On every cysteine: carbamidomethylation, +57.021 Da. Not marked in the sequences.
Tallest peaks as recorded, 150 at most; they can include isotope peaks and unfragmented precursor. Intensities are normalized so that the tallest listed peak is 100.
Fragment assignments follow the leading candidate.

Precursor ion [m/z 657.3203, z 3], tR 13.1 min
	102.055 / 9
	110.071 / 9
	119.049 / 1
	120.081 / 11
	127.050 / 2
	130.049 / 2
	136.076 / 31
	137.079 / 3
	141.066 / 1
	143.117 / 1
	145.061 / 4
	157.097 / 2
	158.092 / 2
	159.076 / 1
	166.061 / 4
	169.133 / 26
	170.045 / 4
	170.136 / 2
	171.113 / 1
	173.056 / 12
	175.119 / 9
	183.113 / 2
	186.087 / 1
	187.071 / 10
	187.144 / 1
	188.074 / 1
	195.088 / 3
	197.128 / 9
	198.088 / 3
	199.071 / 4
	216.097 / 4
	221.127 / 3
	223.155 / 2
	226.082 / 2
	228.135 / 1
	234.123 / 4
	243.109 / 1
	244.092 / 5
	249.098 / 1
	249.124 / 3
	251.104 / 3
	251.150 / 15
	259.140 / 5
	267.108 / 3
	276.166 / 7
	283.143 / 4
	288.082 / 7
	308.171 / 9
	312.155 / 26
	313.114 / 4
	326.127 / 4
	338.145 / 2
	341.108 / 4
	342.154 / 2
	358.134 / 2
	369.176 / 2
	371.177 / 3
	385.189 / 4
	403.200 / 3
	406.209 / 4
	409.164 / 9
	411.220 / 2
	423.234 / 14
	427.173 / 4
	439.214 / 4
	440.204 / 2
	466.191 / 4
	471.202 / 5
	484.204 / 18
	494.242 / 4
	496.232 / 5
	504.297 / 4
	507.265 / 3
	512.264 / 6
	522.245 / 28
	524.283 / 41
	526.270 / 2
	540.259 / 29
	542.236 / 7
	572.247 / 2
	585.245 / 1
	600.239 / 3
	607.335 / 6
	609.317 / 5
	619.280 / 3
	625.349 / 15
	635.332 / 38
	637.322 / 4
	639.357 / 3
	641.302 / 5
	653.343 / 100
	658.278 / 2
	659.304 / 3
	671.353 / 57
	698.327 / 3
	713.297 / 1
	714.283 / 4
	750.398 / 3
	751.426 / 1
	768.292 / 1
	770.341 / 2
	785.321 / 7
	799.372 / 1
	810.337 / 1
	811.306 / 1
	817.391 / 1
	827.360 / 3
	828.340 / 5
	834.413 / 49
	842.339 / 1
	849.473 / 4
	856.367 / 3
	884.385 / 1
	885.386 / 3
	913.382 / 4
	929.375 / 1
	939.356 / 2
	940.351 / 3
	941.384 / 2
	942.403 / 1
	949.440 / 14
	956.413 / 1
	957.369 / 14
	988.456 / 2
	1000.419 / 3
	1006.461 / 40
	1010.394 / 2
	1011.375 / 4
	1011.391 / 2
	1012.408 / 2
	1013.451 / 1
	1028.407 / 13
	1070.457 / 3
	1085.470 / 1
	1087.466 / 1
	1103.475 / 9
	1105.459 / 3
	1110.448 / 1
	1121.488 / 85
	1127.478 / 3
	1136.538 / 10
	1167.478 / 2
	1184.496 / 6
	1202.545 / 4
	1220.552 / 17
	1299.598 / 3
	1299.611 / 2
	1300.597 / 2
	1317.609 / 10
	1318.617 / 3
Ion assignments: 175.119 y1 +R; 276.166 y2 +T; 423.234 y3 +F; 524.283 y4 +T; 671.353 y5 +F; 834.413 y6 +Y; 949.440 y7 +D; 1006.461 y8 +G; 1121.488 y9 +D; 1220.552 y10 +V; 1317.609 y11 +P; 659.304 y11++; 251.150 b2 +IH; 308.171 b3 +G; 439.214 b4 +M; 540.259 b5 +T; 653.343 b6 +I; 750.398 b7 +P; 1136.538 b11; 1299.598 b12 +Y; 158.092 y1-NH3; 259.140 y2-NH3; 406.209 y3-NH3; 817.391 y6-NH3; 988.456 y8-H2O; 1103.475 y9-H2O; 1202.545 y10-H2O; 522.245 b5-H2O; 635.332 b6-H2O; 641.302 b12-H2O++; 223.155 a2; 512.264 a5; 625.349 a6; 145.061 int DG-CO; 169.133 int PV-CO; 173.056 int DG; 195.088 int HG; 197.128 int PV; 221.127 int FT-CO; 249.124 int FT; 288.082 int DGD; 312.155 int PVD; 326.127 int HGM; 369.176 int PVDG; 403.200 int GMTI; 427.173 int HGMT; 484.204 int PVDGD; 110.071 immonium H; 120.081 immonium F; 136.076 immonium Y; 137.079 immonium Y iso1; 170.136 int PV-CO iso1; 1300.597 b12 iso1; 1318.617 y11 iso1
Proposed sequence: IHGMTIPVDGDYFTFTR (very high)
Chemical formula: C90H132N22O26S | Calculated mass: 1968.9404 Da | Explained intensity: 74% | Backbone bonds with an ion: 15 of 16 | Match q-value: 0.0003 | Neutral mass: 1968.939 Da | Order not fixed by the main ion series: I1-H2

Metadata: Enzyme used for proteolysis: trypsin. Instrument of acquisition: Orbitrap Fusion Lumos.